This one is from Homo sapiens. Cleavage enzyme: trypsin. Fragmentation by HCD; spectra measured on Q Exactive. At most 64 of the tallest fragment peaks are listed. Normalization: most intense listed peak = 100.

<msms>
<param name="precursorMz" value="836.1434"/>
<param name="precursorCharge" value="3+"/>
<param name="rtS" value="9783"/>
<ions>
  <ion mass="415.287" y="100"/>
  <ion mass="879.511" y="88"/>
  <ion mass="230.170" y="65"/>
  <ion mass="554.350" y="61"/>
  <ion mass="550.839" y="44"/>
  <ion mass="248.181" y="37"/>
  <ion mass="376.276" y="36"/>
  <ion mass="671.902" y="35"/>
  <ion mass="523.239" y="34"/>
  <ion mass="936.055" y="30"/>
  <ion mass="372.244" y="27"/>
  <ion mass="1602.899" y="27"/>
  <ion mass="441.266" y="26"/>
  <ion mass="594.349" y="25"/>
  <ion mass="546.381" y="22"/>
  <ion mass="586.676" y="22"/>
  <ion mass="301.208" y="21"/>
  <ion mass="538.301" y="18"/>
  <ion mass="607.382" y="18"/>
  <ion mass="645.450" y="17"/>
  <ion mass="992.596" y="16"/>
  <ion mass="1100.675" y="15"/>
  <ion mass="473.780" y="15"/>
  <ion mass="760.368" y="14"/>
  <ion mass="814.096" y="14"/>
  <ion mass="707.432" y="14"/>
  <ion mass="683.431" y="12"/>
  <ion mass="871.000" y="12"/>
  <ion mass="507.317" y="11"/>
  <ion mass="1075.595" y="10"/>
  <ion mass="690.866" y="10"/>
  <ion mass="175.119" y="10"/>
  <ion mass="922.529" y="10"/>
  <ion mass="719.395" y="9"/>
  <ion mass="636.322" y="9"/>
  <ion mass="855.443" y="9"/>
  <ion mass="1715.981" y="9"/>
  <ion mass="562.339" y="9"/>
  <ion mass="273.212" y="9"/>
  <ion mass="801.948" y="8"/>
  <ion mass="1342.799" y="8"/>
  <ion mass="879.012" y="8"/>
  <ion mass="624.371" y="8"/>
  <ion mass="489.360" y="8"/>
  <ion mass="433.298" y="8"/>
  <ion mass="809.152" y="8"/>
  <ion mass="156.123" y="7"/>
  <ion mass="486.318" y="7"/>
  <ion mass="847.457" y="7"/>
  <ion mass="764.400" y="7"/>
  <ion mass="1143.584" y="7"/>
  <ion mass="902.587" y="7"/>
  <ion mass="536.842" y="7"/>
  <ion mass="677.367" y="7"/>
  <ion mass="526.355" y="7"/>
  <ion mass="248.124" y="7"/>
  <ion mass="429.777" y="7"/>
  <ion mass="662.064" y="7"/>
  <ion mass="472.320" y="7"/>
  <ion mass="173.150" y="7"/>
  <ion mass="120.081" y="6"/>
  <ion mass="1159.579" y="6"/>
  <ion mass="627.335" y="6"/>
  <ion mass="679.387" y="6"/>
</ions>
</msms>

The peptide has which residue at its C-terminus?
That is lysine (K).

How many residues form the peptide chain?
The peptide has 16 residues.

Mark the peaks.
230.170 = intact tag | 273.212 = a1 | 301.208 = b1 | 372.244 = b2 | 376.276 = y1 | 415.287 = y2-H2O | 433.298 = y2 | 473.780 = y6²⁺ | 523.239 = b3 | 538.301 = y7²⁺ | 562.339 = y3 | 636.322 = b4 | 662.064 = y13³⁺ | 677.367 = y4 | 683.431 = PK(+229.16)LD internal | 871.000 = y11-NH3²⁺ | 879.511 = y11²⁺ | 936.055 = y12²⁺ | 992.596 = y13²⁺ | 1075.595 = y7

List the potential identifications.
  (+229.16)-AAC(+47.98)LLPK(+229.16)LDELRDEGK(+229.16): 90%